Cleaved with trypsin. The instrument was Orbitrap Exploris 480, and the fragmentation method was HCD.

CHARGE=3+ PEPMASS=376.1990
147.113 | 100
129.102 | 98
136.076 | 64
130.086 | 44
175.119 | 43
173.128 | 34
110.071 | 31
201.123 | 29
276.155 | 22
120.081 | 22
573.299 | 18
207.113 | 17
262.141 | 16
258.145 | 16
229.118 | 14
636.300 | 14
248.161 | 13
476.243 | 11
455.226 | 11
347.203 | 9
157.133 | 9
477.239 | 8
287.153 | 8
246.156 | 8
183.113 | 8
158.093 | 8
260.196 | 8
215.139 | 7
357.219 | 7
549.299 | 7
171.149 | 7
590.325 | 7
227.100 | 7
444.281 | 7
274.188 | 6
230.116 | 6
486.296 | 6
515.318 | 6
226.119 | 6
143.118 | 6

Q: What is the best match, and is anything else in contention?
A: KNPDVPETAR 0.99

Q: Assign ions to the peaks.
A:
| m/z | ion |
|---|---|
| 158.09 | y1-17 |
| 175.12 | y1 |
| 226.12 | b2-17 |
| 230.12 | y4-17^2+ |
| 246.16 | y2 |
| 287.15 | y5^2+ |
| 347.20 | y3 |
| 455.23 | b4 |
| 476.24 | y4 |
| 573.30 | y5 |

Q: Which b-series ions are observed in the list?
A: b4.

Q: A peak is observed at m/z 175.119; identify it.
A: The peak at m/z 175.119 is assigned to y1, which represents the last residue (R), charge 1+.

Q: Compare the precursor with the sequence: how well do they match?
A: m/z (calc) = 376.1999; error = -2.4 ppm.

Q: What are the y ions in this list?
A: y1, y2, y3, y4 and y5.